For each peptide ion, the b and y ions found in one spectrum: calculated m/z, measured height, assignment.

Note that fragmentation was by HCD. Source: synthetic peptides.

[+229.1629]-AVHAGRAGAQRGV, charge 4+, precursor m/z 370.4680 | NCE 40
[118.086, 3] y1
[175.108, 4] y2
[269.171, 10] b3^2+
[301.207, 100] b1
[304.690, 2] b4^2+
[331.209, 3] y3
[333.200, 2] b5^2+
[360.532, 3] y11^3+
[400.276, 56] b2
[436.246, 7] y9^2+
[459.267, 5] y4
[471.765, 23] y10^2+
[475.280, 2] b8^2+
[510.799, 1] b9^2+
[530.305, 3] y5
[537.335, 3] b3
[540.294, 4] y11^2+
[587.326, 10] y6
[658.363, 11] y7

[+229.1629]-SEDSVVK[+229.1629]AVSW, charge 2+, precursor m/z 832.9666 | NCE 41
[205.097, 4] y1
[292.129, 6] y2
[317.202, 19] b1
[446.245, 20] b2
[561.272, 100] b3
[602.353, 69] b7^2+
[637.871, 39] b8^2+
[648.304, 71] b4
[687.406, 12] b9^2+
[730.922, 4] b10^2+
[747.372, 69] b5
[819.493, 15] y5
[846.441, 45] b6
[918.561, 9] y6
[1104.661, 5] y8
[1203.698, 1] b7
[1219.688, 4] y9

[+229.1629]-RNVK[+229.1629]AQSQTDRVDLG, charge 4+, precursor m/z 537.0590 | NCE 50
[189.123, 29] y2
[193.639, 41] b1^2+
[250.661, 44] b2^2+
[319.552, 30] b4^3+
[343.231, 10] b5^3+
[385.917, 17] b6^3+
[414.928, 24] b7^3+
[457.614, 24] b8^3+
[478.824, 30] b4^2+
[491.296, 21] b9^3+
[500.314, 27] b2
[514.342, 36] b5^2+
[529.639, 60] b10^3+
[559.320, 71] y5
[578.372, 21] b6^2+
[599.383, 100] b3
[621.888, 19] b7^2+
[674.347, 32] y6
[685.917, 11] b8^2+
[775.394, 49] y7
[793.954, 29] b10^2+
[903.453, 13] y8
[990.485, 17] y9

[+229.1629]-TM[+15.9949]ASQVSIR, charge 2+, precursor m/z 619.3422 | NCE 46
[175.119, 100] y1
[288.203, 15] y2
[331.218, 27] b1
[375.235, 11] y3
[474.303, 8] y4
[478.253, 7] b2
[549.290, 8] b3
[602.362, 13] y5
[636.322, 6] b4
[689.394, 10] y6
[760.431, 22] y7
[764.381, 8] b5

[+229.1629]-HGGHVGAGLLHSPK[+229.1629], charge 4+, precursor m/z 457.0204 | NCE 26
[237.168, 16] y2^2+
[280.684, 9] y3^2+
[309.669, 62] b4^2+
[349.213, 9] y4^2+
[359.203, 19] b5^2+
[367.229, 3] b1
[376.276, 19] y1
[387.714, 9] b6^2+
[422.574, 19] b11^3+
[423.233, 25] b7^2+
[451.584, 25] b12^3+
[451.743, 25] b8^2+
[473.328, 100] y2
[481.272, 16] b3
[508.285, 41] b9^2+
[526.327, 3] y8^2+
[554.837, 31] y9^2+
[560.361, 38] y3
[564.827, 41] b10^2+
[604.372, 12] y10^2+
[618.331, 19] b4
[633.357, 3] b11^2+
[697.419, 6] y4

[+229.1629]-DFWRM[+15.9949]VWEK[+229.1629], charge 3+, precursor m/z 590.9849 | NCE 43
[345.197, 87] b1
[346.202, 12] y3^2+
[376.276, 100] y1
[417.727, 53] b4^2+
[492.266, 72] b2
[505.318, 82] y2
[678.345, 33] b3
[691.398, 77] y3
[790.466, 24] y4
[1395.672, 11] b8

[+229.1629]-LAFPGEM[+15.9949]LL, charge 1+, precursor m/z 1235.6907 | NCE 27
[343.254, 12] b1
[392.221, 2] y3
[414.291, 29] b2
[561.360, 100] b3
[658.413, 3] b4
[675.338, 69] y6
[715.434, 4] b5
[822.407, 18] y7
[844.477, 25] b6
[893.444, 3] y8
[991.512, 11] b7
[1104.596, 15] b8

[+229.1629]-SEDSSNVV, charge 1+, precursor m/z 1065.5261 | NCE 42
[317.202, 42] b1
[446.245, 28] b2
[561.272, 100] b3
[648.304, 28] b4
[735.336, 18] b5
[849.379, 23] b6

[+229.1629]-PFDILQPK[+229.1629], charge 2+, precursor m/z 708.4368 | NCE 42
[327.223, 2] b1
[376.276, 18] y1
[473.328, 100] y2
[474.291, 4] b2
[589.318, 88] b3
[601.387, 7] y3
[702.402, 24] b4
[714.471, 6] y4
[815.486, 19] b5
[827.555, 5] y5
[942.582, 2] y6
[943.545, 13] b6

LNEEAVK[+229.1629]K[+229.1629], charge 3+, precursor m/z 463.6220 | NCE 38
[228.134, 28] b2
[367.270, 54] y2^2+
[376.276, 46] y1
[416.805, 49] y3^2+
[452.323, 100] y4^2+
[516.845, 65] y5^2+
[581.366, 69] y6^2+
[638.387, 43] y7^2+

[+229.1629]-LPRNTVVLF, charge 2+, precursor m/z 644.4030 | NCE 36
[166.086, 14] y1
[279.170, 19] y2
[343.254, 32] b1
[355.729, 5] b4^2+
[406.253, 21] b5^2+
[440.307, 1] b2
[455.787, 49] b6^2+
[473.279, 3] y8^2+
[505.321, 100] b7^2+
[561.863, 55] b8^2+
[596.408, 2] b3
[710.451, 2] b4
[811.499, 6] b5
[848.499, 3] y7
[910.567, 21] b6
[945.552, 50] y8
[1009.636, 29] b7
[1122.720, 4] b8

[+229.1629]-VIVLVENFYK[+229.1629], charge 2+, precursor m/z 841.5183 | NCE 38
[329.239, 100] b1
[376.276, 45] y1
[442.323, 91] b2
[539.339, 31] y2
[541.391, 81] b3
[654.475, 56] b4
[686.407, 17] y3
[753.544, 27] b5
[800.450, 23] y4
[882.586, 17] b6
[929.493, 25] y5
[996.629, 10] b7
[1028.561, 21] y6
[1141.646, 20] y7
[1143.698, 6] b8
[1240.714, 15] y8
[1306.761, 2] b9
[1353.798, 12] y9